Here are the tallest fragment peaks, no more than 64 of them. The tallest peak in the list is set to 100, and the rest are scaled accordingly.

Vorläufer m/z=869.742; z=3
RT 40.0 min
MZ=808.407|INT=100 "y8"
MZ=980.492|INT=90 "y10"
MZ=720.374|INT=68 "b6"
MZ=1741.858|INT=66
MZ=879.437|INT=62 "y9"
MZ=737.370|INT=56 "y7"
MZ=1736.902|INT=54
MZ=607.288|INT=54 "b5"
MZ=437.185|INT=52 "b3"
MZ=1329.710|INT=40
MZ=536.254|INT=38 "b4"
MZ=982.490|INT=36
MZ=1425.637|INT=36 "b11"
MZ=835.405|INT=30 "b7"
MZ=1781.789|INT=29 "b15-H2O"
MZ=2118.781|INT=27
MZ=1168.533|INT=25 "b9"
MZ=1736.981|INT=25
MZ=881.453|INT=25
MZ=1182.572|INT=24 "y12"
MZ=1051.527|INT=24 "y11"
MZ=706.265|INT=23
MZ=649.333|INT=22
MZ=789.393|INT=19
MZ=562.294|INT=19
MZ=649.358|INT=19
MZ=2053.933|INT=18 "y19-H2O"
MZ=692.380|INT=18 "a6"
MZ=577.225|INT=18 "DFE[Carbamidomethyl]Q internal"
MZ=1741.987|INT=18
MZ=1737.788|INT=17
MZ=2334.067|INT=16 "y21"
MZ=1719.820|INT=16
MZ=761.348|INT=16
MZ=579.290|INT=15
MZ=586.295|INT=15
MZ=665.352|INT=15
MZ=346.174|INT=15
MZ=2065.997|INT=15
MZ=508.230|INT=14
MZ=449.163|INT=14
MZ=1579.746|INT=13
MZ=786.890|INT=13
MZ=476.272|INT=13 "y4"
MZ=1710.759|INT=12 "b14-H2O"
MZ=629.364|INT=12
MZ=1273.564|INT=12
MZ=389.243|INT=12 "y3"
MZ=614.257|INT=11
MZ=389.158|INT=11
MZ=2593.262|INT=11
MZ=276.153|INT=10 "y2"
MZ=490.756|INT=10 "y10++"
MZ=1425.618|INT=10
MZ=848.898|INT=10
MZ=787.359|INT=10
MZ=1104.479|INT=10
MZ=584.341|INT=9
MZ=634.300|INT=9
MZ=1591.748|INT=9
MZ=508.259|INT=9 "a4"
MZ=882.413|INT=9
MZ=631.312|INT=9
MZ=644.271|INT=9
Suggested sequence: LC[Carbamidomethyl]YVALDFE[Carbamidomethyl]QEMATAASSSSLEK
Confidence in the match: moderate, 70%
Precursor neutral mass: 2606.204 Da

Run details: Organism of origin: Mus musculus. The sample: material: bone marrow myeloma cells; treatment: immunoprecipitation with anti-YBX1 antibody; extract: YBX1 immunoprecipitate, in-gel trypsin digest. Digested with trypsin. Acquisition details: instrument Q Exactive HF, fragmentation CID.